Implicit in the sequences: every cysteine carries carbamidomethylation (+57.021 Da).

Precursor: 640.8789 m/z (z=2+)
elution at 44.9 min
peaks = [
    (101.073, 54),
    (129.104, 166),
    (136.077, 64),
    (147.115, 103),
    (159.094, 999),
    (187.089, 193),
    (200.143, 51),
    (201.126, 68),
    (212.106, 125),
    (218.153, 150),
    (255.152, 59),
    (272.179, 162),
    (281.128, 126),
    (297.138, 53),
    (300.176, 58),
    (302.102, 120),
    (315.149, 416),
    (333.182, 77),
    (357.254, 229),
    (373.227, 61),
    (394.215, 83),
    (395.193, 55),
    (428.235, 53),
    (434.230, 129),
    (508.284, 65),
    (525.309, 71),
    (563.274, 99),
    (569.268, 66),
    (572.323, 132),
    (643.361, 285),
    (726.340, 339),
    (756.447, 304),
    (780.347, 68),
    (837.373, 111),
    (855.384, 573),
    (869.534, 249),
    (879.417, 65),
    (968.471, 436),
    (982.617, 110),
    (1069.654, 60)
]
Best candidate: NPSLLIAAQPTR
Probability correct: 98%
Monoisotopic mass: 1279.7248 Da | Intensity explained: 27% | Bond coverage: 7 of 11
Fragment annotation: 101.073 (imm. Q), 212.106 (b2+), 281.128 (b3-H2O+), 373.227 (y3+), 394.215 (b4-H2O+), 395.193 (b4-NH3+), 508.284 (b5-NH3+), 525.309 (b5+), 572.323 (y5+), 643.361 (y6+), 756.447 (y7+), 869.534 (y8+), 982.617 (y9+), 1069.654 (y10+)
Probably mixed in: GAWLEYETDAK/2 at m/z 641.81, with 147.115 (y1+), 218.153 (y2+), 315.149 (b3+), 333.182 (y3+), 428.235 (b4+), 434.230 (y4+), 563.274 (y5+), 726.340 (y6+), 855.384 (y7+), 968.471 (y8+)

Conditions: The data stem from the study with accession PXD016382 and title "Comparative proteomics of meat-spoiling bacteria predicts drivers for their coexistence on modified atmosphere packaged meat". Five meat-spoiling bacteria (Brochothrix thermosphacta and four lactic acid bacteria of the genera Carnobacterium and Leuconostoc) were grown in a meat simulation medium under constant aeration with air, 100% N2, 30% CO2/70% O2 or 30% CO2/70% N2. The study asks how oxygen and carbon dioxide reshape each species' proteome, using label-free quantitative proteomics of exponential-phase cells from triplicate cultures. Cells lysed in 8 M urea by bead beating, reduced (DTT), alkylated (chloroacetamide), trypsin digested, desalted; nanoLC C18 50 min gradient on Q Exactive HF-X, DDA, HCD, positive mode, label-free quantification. The sample: material: bacterial cells; medium: meat simulation medium; time: exponential growth phase. The protein sample was treated with trypsin for digestion. The fragmentation method was HCD, and the measurements were made on Q Exactive HF-X.